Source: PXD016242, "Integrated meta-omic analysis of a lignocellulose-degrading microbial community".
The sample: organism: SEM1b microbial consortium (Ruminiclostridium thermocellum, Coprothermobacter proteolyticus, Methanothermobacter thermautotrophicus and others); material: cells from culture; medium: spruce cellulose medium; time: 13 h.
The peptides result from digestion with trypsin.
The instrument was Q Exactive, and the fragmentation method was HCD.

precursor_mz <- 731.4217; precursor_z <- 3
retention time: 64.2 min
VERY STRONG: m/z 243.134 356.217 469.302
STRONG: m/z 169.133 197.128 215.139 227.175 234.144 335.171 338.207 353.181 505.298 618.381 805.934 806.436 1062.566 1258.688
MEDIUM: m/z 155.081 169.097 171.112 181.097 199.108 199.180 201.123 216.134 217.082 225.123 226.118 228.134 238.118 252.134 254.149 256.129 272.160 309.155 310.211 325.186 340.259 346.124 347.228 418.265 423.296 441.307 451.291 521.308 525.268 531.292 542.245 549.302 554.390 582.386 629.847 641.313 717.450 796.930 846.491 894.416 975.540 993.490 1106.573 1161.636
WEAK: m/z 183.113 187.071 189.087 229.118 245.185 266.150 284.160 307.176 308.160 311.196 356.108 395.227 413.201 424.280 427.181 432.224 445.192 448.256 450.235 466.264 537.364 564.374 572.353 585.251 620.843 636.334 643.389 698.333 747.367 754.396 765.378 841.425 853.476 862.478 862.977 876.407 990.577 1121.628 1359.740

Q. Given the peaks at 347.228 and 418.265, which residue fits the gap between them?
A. The step is 71.037; alanine (A) has residue mass 71.037 and matches it.

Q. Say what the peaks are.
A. 234.144 -> y2; 347.228 -> y3; 418.265 -> y4; 505.298 -> y5; 618.381 -> y6; 717.450 -> y7; 846.491 -> y8; 975.540 -> y9; 1062.566 -> y10; 1161.636 -> y11; 1258.688 -> y12; 629.847 -> y12^2; 1359.740 -> y13; 805.934 -> y16^2; 862.478 -> y17^2; 243.134 -> b2; 356.217 -> b3; 469.302 -> b4; 582.386 -> b5; 216.134 -> y2-H2O; 201.123 -> y4-NH3^2; 620.843 -> y12-H2O^2; 796.930 -> y16-H2O^2; 853.476 -> y17-H2O^2; 225.123 -> b2-H2O; 338.207 -> b3-H2O; 451.291 -> b4-H2O; 564.374 -> b5-H2O; 215.139 -> a2; 441.307 -> a4; 554.390 -> a5; 155.081 -> int. PG; 169.133 -> int. PV-CO; 171.112 -> int. PT-CO; 181.097 -> int. PT-H2O; 189.087 -> int. SE-CO; 197.128 -> int. PV; 199.108 -> int. PT; 199.180 -> int. LL-CO; 217.082 -> int. SE; 227.175 -> int. LL; 229.118 -> int. EV; 238.118 -> int. GPT-H2O; 252.134 -> int. PGP; 254.149 -> int. LSA-H2O; 256.129 -> int. GPT; 266.150 -> int. PVS-H2O; 272.160 -> int. LSA; 284.160 -> int. PVS; 340.259 -> int. LLL; 346.124 -> int. SEE; 353.181 -> int. PGPT; 395.227 -> int. PTPV; 413.201 -> int. PVSE; 445.192 -> int. VSEE; 450.235 -> int. PGPTP; 542.245 -> int. PVSEE; 549.302 -> int. PGPTPV; 641.313 -> int. PVSEEV; 806.436 -> y16^2 13C; 862.977 -> y17^2 13C

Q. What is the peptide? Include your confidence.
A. ELLLIPGPTPVSEEVLSALSK
Est. probability: 99%

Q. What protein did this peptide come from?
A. Alanine--glyoxylate aminotransferase 1 (COPRO5265_1352, B5Y5X4, Coprothermobacter proteolyticus), residues 3 to 23.

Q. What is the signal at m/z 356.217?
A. mz=356.217; ion=b3; description=the first 3 residues (ELL), charge 1+